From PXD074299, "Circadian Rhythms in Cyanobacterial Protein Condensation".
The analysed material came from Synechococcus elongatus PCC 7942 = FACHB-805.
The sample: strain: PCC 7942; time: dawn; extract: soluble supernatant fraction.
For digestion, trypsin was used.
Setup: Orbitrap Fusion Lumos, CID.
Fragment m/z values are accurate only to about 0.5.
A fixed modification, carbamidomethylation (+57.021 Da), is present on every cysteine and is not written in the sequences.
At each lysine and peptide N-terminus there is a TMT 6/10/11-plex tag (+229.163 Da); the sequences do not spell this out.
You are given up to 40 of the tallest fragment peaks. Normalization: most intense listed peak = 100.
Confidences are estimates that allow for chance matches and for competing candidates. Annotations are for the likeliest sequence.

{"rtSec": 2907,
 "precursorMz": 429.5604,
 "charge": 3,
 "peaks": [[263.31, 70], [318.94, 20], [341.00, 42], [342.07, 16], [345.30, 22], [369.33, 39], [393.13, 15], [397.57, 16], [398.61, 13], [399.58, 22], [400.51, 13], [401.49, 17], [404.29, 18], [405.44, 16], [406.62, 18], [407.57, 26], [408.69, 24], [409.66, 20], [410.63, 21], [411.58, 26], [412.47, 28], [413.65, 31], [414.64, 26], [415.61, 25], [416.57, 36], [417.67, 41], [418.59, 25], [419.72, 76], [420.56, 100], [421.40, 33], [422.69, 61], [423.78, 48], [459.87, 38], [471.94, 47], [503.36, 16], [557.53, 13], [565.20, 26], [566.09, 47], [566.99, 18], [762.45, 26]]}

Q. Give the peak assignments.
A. 369.33 is y3; 263.31 is y4^2; 393.13 is y7^2; 471.94 is y9^2; 345.30 is b1; 503.36 is b3; 762.45 is b6; 459.87 is b7^2

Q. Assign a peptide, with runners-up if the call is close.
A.
- DASSGDRPPR (very strong, 98%)

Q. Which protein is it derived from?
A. HAD family hydrolase (Synpcc7942_0693, Q31QE4), residues 267 to 276 (shared; other genes: 1).

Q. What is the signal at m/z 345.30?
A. The peak at m/z 345.30 is b1: the first residue (D), charge 1+.

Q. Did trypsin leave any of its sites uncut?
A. Missed cleavages: none.

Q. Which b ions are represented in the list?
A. b1, b3, b6 and b7.